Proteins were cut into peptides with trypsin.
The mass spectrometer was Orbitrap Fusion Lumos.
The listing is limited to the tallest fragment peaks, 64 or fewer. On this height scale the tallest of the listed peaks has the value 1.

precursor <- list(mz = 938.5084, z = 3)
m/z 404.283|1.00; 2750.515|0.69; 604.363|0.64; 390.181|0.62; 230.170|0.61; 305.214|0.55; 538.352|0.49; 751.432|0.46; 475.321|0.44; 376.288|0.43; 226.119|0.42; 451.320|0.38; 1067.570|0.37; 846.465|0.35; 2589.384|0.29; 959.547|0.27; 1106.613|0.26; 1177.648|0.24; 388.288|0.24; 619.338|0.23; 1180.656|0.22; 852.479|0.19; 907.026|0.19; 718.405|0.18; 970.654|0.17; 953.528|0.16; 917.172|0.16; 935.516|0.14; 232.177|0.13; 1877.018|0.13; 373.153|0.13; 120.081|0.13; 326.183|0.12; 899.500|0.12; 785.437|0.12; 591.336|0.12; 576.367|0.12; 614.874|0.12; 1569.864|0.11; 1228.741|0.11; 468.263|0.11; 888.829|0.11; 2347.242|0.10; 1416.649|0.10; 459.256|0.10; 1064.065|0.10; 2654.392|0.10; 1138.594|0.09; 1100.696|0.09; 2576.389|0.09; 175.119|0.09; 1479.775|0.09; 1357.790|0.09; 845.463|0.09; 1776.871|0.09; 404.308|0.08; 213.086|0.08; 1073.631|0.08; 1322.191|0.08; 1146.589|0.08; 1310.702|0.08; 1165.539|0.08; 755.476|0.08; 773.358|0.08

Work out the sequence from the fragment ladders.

The neutral mass is 2812.503 Da for the 3+ precursor at m/z 938.5084.

For the y series, read from the C-terminus and start from water plus a proton (19.018):
y1 451.320: +432.302 = K(+304.21)
y2 538.352: +87.032 = S
y3 970.654: +432.302 = K(+304.21)
y5 1228.741: +258.087 = a gap consistent with E + E
y6 1357.790: +129.049 = E
Interval from the last y ion to the full peptide (MH+): 1455.72 = an unresolved gap

The b ions, taken from the N-terminus, build up from a proton (1.007):
b1 404.283: +403.276 = V with the terminal +304.21
b2 475.321: +71.038 = A
b3 604.363: +129.042 = E
b4 751.432: +147.069 = F
b5 852.479: +101.047 = T
b6 953.528: +101.049 = T
b7 1067.570: +114.042 = N
b8 1180.656: +113.086 = L/I

Across the two ladders, b 1180.656 to the complement of y 1357.790: 276.07 = possibly E + M(+15.99) (order not shown)

Sequence with mass gaps: (tmtpro)-VAEFTTNL[276.07 Da]E[258.087 Da]K(tmtpro)SK(tmtpro). Any L could be I.

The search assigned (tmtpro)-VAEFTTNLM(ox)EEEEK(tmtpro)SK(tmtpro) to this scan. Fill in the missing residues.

276.07 Da is M(ox)E, whose residues add up to 276.078.
258.087 Da is EE, whose residues add up to 258.085.
The peptide's calculated mass is 2812.499 Da.

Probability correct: 99%
Fragment matches: F immonium = 120.081 | tag ion = 305.214 | a1+ = 376.288 | b1+ = 404.283 | y1+ = 451.320 | b2+ = 475.321 | y2+ = 538.352 | a3+ = 576.367 | b3+ = 604.363 | y5++ = 614.874 | b4+ = 751.432 | b5+ = 852.479 | parent-CH4SO+++ = 917.172 | b6-H2O+ = 935.516 | b6+ = 953.528 | y3+ = 970.654 | b7+ = 1067.570 | b14++ = 1138.594 | b8+ = 1180.656 | y5+ = 1228.741 | y6+ = 1357.790 | y8-CH4SO+ = 1569.864